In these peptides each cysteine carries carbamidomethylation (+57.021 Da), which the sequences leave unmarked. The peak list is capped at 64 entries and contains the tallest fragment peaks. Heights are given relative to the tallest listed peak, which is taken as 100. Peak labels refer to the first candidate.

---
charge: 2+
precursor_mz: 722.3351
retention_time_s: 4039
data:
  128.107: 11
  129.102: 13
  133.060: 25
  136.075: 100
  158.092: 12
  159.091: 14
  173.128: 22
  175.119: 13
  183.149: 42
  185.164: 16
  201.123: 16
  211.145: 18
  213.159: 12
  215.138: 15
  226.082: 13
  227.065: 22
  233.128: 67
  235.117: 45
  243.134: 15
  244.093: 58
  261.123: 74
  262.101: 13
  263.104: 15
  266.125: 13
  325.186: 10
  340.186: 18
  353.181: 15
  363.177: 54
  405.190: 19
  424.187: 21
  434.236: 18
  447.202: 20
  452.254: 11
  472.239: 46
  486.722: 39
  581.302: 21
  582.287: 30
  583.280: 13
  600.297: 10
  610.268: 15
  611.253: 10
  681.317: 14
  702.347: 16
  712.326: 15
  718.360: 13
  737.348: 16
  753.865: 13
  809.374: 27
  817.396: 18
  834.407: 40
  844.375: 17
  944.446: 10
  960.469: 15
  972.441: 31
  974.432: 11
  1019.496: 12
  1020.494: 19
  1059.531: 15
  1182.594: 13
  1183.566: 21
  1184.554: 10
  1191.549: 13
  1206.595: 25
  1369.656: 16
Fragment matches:
133.060 → y1
262.101 → y2
472.239 → y4
600.297 → y5
737.348 → y6
834.407 → y7
1020.494 → y8
1183.566 → y9
261.123 → b2
424.187 → b3
610.268 → b4
844.375 → b6
972.441 → b7
486.722 → b7(2+)
1182.594 → b9
244.093 → y2-H2O
582.287 → y5-H2O
583.280 → y5-NH3
817.396 → y7-NH3
233.128 → a2
944.446 → a7
183.149 → PI-CO internal
211.145 → PI internal
215.138 → IE-CO internal
235.117 → PH internal
243.134 → IE internal
266.125 → HQ internal
340.186 → PIE internal
363.177 → PHQ internal
447.202 → PYW internal
681.317 → PYWPH internal
809.374 → PYWPHQ internal
136.075 → imm(Y)
159.091 → imm(W)
Peptide: YPYWPHQPIEN
Chance of being right: 0.99
Mods: none | Molecular formula: C70H90N16O18 | Theoretical neutral mass: 1442.6619 Da | Share of listed intensity explained: 69% | Bonds covered: 8 of 10 | Source protein: ATP synthase peripheral stalk subunit d, mitochondrial (ATP5PD, O75947) | Location: 150-160 | Species: Homo sapiens | Peptide ends: one end was not made by the enzyme | Order not fixed by the main ion series: Y1-P2, P8-I9

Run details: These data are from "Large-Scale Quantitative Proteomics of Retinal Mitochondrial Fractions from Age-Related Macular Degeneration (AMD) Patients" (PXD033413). Sample: Homo sapiens. The sample was digested using trypsin. These spectra were measured on Orbitrap Fusion Lumos.